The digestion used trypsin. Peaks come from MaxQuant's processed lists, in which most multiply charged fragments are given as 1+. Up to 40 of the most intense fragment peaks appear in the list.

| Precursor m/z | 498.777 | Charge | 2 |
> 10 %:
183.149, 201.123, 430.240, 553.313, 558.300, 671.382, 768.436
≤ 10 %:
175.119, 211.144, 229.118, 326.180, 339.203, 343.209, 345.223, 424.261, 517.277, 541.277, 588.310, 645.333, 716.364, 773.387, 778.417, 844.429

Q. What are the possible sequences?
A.
1. VEPIQSPAR, probability 0.99

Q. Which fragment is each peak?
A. y1 at 175.119; y3 at 343.209; y4 at 430.240; y5 at 558.300; y6 at 671.382; y7 at 768.436; b2 at 229.118; y3-NH3 at 326.180; y5-NH3 at 541.277; a2 at 201.123; internal-PI-CO at 183.149; internal-PI at 211.144; internal-PIQ at 339.203

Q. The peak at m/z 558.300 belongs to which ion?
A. Identity of m/z 558.300: y5 - the last 5 residues (QSPAR), charge 1+.